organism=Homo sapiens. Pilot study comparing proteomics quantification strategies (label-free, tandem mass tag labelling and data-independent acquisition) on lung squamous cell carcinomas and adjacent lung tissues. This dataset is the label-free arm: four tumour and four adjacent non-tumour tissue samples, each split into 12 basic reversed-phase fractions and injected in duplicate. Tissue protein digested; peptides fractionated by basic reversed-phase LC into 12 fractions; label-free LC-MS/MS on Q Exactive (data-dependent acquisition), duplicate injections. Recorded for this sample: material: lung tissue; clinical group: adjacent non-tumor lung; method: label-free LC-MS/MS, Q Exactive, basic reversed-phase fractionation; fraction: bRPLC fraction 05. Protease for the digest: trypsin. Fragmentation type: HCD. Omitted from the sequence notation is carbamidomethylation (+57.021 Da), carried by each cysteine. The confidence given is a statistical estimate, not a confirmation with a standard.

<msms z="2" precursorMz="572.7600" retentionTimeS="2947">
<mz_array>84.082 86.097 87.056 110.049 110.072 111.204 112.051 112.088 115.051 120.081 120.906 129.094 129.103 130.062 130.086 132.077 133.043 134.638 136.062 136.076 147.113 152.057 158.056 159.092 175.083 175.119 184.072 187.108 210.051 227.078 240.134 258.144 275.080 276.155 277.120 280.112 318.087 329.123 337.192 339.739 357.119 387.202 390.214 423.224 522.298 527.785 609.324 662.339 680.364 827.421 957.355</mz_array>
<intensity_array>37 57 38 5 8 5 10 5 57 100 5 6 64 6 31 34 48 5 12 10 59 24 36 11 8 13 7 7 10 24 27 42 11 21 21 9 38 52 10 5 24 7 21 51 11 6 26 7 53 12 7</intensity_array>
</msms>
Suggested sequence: [+43.0058]-NCFASVFEK
Confidence in the match: 99%
Modifications: carbamylation on the N-terminus
Molecular formula: C50H73N13O16S
Precursor error: +3.1 ppm
From protein: Actin-related protein 2/3 complex subunit 2 (ARPC2, O15144)
Protein positions: 119-127
Organism: Homo sapiens
Residues whose order the peaks leave open: none
What each peak is:
  84.082 imm(K-NH3)
  87.056 imm(N)
  120.081 imm(F)
  129.103 y1-H2O
  130.062 a1
  130.086 y1-NH3
  133.043 imm(C(cam))
  147.113 y1
  158.056 b1
  187.108 internal-SV
  258.144 y2-H2O
  276.155 y2
  277.120 internal-FE
  318.087 b2
  423.224 y3
  522.298 y4
  609.324 y5
  680.364 y6